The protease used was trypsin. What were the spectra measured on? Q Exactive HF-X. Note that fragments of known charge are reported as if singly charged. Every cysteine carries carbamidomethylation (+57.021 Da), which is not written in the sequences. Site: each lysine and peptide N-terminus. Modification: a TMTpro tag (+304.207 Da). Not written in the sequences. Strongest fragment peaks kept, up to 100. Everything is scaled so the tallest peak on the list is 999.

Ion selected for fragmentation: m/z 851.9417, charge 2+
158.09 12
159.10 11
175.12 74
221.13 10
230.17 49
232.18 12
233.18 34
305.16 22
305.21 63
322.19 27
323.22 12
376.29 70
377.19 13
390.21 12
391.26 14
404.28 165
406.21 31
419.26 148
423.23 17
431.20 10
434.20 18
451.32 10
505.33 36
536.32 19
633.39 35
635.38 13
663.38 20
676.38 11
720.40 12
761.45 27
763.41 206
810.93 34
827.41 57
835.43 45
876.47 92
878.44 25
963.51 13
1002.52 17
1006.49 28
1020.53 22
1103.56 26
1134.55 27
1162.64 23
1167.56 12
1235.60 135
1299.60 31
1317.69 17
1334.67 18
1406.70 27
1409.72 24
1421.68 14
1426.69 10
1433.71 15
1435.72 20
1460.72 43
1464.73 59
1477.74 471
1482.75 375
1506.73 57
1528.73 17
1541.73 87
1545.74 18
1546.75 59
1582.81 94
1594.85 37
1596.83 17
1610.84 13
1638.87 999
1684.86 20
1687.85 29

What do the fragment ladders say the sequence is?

Since the precursor at m/z 851.9417 has charge 2+, its neutral mass is 1701.869 Da.

From a start of water plus a proton (19.018), the y ions read from the C-terminal end:
y1 175.12: +156.10 = R
y2 322.19: +147.07 = F
y3 423.23: +101.04 = T
y4 536.32: +113.09 = L/I
y ion 827.41: +291.09 = maybe C(+57.02) + M; order not shown
y ion 1299.60: +472.19 = an unresolved gap
The last y ion falls 403.28 short of MH+, which corresponds to V with the terminal +304.21

b fragments, read from the N-terminus, starting with one proton (1.007):
b1 404.28: +403.27 = V with the terminal +304.21
b2 505.33: +101.05 = T
b3 633.39: +128.06 = Q
b4 761.45: +128.06 = Q
b5 876.47: +115.02 = D
b6 963.51: +87.04 = S
b7 1020.53: +57.02 = G
b8 1167.56: +147.03 = M(+15.99)

The peptide comes out as VTQQDSGM[+15.9949]ITFR, calculated mass 1701.868 Da. The masses do not tell L from I, so that choice is not read from the ladders.

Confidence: firm, 99%
Ions assigned:
y1-NH3 158.09
y1 175.12
y2-NH3 305.16
tag ion 305.21
y2 322.19
a1 376.29
b1 404.28
y3-NH3 406.21
y3 423.23
b2 505.33
y4 536.32
b3 633.39
y6-CH4SO 676.38
b4 761.45
y7-CH4SO 763.41
y7 827.41
b5 876.47
y8-CH4SO 878.44
b6 963.51
b7-H2O 1002.52
y9-CH4SO 1006.49
b7 1020.53
b8-CH4SO 1103.56
y10-CH4SO 1134.55
b8 1167.56
y11-CH4SO 1235.60
y11 1299.60
b10-CH4SO 1317.69